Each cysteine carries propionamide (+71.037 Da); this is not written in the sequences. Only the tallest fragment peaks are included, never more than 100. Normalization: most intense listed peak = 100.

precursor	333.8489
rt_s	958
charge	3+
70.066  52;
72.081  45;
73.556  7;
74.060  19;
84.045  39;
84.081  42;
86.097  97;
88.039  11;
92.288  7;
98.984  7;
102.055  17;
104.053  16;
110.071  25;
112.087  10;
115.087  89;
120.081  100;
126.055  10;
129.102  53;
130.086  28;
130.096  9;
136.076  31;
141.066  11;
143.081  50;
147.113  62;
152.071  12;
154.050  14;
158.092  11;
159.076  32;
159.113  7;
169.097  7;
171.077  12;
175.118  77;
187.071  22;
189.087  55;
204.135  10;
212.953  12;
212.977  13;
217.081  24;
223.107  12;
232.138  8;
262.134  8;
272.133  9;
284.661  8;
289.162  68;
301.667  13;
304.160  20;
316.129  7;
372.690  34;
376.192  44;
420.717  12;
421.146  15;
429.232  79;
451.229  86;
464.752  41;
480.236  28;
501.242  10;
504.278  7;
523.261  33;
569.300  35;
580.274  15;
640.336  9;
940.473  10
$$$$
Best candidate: AALSRPDNR (confidence 0.99)
Monoisotopic mass: 998.5257 Da
Backbone bonds with an ion: 6 of 8
Protein: E3 ubiquitin-protein ligase (UBR3, F1MQK6)
Residues: 37-45
Neutral mass: 998.525 Da
Residues the ladder does not order: S4-R5, P6-D7
Assigned peaks:
86.097	imm(L/I)
115.087	a_2
429.232	y_7 2+
175.118	y_1
289.162	y_2
70.066	imm(P)
143.081	b_2
464.752	y_8 2+
372.690	y_6 2+
420.717	y_7-NH3 2+
158.092	y_1-NH3
88.039	imm(D)
501.242	y_4
112.087	imm(R-NH3)
272.133	y_2-NH3

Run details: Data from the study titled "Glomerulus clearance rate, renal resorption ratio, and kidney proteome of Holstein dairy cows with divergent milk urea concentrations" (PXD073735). Biological source: Bos taurus. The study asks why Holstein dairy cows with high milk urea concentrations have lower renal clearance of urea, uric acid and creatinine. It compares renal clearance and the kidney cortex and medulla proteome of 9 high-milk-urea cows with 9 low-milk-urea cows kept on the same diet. Recorded for this sample: strain: German Holstein; material: kidney cortex and medulla; medium: total mixed ration, 15% crude protein. Digestion protease: trypsin. The mass spectrometer used for acquisition was Q Exactive HF.